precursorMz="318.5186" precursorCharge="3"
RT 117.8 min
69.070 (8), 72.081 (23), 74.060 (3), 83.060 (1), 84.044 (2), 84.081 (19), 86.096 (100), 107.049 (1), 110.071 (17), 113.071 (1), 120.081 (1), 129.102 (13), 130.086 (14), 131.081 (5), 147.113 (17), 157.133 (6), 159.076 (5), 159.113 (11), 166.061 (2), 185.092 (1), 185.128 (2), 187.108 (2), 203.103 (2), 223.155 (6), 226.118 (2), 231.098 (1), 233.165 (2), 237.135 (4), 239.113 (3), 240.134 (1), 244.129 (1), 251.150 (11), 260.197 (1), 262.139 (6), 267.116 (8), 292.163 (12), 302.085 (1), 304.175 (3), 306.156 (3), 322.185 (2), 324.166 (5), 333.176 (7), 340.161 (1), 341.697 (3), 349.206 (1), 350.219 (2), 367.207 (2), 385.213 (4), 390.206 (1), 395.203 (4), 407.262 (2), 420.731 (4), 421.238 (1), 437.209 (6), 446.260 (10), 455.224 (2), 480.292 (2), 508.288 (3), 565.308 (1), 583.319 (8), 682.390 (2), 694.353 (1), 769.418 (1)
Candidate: IASVHLADK, probability 99%
Theoretical neutral mass: 952.5342 Da
Error: -0.2 ppm
Bond coverage: 8 of 8
Precursor neutral mass: 952.534 Da
Residues whose order the peaks leave open: none
Ions assigned: imm. L/I at 86.096, imm. V at 72.081, imm. K-NH3 at 84.081, y1 at 147.113, imm. H at 110.071, y1-NH3 at 130.086, y1-H2O at 129.102, y5++ at 292.163, int. HL at 251.150, int. SV-CO at 159.113, y4 at 446.260, y5 at 583.319, y3 at 333.176, a2 at 157.133, y2 at 262.139, int. HL-CO at 223.155, int. AS at 159.076, int. AS-CO at 131.081, int. SVH at 324.166, int. ASVH at 395.203, y7++ at 385.213, int. VH at 237.135, y8++ at 420.731, y6++ at 341.697, y1++ at 74.060, int. SVH-H2O at 306.156, b5 at 508.288, int. VHL at 350.219, b2 at 185.128, int. HLA at 322.185, y6 at 682.390, int. SV at 187.108, a5 at 480.292, y7 at 769.418, y5-H2O at 565.308, y2-H2O at 244.129

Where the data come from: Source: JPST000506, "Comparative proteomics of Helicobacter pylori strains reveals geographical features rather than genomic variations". Conditions of this sample: organism: Helicobacter pylori. Digest: trypsin.